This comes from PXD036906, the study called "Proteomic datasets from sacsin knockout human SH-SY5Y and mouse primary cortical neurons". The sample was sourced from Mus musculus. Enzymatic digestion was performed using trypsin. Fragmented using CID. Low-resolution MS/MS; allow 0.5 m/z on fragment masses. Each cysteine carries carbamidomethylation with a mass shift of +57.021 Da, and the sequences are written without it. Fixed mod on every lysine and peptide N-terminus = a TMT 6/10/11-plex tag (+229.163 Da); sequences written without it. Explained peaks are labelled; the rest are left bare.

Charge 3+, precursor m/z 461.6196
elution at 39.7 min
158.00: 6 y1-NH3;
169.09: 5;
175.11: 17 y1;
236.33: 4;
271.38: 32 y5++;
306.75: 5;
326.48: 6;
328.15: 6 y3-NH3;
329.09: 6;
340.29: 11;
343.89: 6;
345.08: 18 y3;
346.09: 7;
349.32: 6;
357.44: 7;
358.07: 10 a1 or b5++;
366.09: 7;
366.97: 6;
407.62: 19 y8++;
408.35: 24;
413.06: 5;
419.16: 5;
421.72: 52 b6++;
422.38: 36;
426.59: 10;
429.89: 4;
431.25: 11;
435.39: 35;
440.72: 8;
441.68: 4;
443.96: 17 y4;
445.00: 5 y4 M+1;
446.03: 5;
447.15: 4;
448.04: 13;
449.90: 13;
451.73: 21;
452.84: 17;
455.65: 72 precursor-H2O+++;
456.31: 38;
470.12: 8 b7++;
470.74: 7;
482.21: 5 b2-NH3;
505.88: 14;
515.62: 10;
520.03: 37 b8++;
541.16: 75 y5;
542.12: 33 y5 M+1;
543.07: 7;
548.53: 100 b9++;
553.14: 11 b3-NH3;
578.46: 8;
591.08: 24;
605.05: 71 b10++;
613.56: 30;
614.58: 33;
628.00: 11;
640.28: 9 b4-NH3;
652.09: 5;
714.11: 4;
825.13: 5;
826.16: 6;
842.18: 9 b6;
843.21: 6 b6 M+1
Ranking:
#1 RLASGQPVGLR, very strong, 99%
Modified residues: only the fixed ones; Chemical formula: C57[13C]4H108N19[15N]O16; Calculated monoisotopic mass: 1381.8357 Da; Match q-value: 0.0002; From protein: Glutamine--tRNA ligase (Qars1, Q8BML9); Residues: 629-639; Taxon: Mus musculus; Stretches of unproven order: R1-A3, S4-Q6